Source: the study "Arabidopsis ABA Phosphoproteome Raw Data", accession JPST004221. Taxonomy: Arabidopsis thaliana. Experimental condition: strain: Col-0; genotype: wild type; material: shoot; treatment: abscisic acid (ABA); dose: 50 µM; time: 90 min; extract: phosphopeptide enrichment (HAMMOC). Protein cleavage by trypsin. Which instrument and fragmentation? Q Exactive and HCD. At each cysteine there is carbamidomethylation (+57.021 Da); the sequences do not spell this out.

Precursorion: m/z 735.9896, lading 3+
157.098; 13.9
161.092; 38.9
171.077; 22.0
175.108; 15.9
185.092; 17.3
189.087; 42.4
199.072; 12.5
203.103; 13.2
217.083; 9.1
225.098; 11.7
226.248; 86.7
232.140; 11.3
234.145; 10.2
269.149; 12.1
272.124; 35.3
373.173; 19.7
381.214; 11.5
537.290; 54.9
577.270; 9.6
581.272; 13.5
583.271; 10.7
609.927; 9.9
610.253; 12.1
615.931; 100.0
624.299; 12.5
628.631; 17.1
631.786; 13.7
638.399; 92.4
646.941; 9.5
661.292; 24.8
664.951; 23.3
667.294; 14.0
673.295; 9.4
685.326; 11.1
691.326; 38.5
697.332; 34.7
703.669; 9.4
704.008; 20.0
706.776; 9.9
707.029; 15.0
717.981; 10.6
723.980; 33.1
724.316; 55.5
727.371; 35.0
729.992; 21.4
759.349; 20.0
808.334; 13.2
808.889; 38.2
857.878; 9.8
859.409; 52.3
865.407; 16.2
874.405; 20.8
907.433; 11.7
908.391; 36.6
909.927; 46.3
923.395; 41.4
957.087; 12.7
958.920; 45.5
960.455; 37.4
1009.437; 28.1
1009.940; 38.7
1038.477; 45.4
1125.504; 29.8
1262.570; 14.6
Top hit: STTTTVS[+79.9663]SVHSPTTDQDFSK (more likely than not, 75%); or STTTTVSS[+79.9663]VHSPTTDQDFSK (less likely, 20%)
Neutral mass: 2204.947 Da
Ions assigned, assuming the first: 157.098 [SP-CO internal], 161.092 [a2], 171.077 [b2-H2O], 175.108 [TT-CO internal], 185.092 [SP internal], 189.087 [b2], 199.072 [TD-H2O internal], 203.103 [TT internal], 217.083 [TD internal], 225.098 [HS internal], 234.145 [y2], 272.124 [b3-H2O], 373.173 [b4-H2O], 381.214 [y3], 624.299 [y5], 631.786 [y11++], 673.295 [y18+++], 685.326 [b14-H3PO4++], 729.992 [precursor-H2O+++], 759.349 [y14-H3PO4++], 808.334 [y14++], 808.889 [y15-H3PO4++], 857.878 [y15++], 859.409 [y16-H3PO4++], 908.391 [y16++], 909.927 [y17-H3PO4++], 958.920 [y17++], 960.455 [y18-H3PO4++], 1009.437 [y18++], 1009.940 [y18++ 13C], 1038.477 [y9], 1125.504 [y10], 1262.570 [y11]